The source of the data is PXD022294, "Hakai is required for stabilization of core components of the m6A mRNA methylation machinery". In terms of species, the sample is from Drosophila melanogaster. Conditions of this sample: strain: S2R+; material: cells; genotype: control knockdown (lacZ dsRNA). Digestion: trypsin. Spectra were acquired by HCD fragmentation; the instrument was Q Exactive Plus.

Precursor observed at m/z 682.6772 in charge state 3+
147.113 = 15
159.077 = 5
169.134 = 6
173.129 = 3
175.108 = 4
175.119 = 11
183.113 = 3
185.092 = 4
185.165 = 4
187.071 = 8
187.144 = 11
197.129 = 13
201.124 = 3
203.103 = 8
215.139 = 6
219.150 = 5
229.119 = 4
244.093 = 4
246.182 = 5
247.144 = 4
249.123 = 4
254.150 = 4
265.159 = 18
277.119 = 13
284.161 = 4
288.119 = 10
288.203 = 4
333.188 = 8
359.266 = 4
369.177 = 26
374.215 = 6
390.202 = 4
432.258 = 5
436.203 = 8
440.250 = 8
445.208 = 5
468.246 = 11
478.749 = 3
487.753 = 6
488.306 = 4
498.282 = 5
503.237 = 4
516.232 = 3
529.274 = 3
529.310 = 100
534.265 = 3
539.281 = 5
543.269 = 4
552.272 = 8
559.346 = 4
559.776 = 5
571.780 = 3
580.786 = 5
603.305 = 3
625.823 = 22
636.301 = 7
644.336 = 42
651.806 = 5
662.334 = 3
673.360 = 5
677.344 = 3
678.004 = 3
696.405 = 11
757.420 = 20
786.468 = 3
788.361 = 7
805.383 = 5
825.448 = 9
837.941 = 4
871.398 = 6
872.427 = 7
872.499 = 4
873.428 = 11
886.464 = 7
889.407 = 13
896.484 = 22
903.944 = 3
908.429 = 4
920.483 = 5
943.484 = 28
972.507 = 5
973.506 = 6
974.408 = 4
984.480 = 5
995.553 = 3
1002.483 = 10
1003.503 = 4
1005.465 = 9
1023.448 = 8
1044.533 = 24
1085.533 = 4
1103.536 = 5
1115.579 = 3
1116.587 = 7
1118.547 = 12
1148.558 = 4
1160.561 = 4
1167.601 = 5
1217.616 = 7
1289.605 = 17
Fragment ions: 175.12 is y1; 333.19 is y3; 432.26 is y4; 529.31 is y5; 265.16 is y5(2+); 644.34 is y6; 757.42 is y7; 886.46 is y8; 943.48 is y9; 1044.53 is y10; 203.10 is b2; 788.36 is b7; 889.41 is b8; 445.21 is b8(2+); 1002.48 is b9; 1103.54 is b10; 552.27 is b10(2+); 1160.56 is b11; 580.79 is b11(2+); 1289.61 is b12; 185.09 is b2-H2O; 284.16 is b3-H2O; 871.40 is b8-H2O; 436.20 is b8-H2O(2+); 984.48 is b9-H2O; 1085.53 is b10-H2O; 543.27 is b10-H2O(2+); 571.78 is b11-H2O(2+); 636.30 is b12-H2O(2+); 175.11 is a2; 159.08 is internal TG; 169.13 is internal PV-CO; 173.13 is internal TV-CO; 183.11 is internal TV-H2O; 187.07 is internal GE; 187.14 is internal TL-CO; 197.13 is internal PV; 201.12 is internal TV; 215.14 is internal TL; 229.12 is internal ID; 288.12 is internal TGE
Plausible peptides:
* TTVTHTM[+15.9949]TLTGEIDPVTGR, firm
Theoretical neutral mass: 2045.0099 Da; Mass error: -0.1 ppm; Share of listed intensity explained: 55%; Bonds covered: 12 of 18; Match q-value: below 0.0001; Species: Drosophila melanogaster; Measured neutral mass: 2045.010 Da; Residues whose order the peaks leave open: V3-M7, T17-G18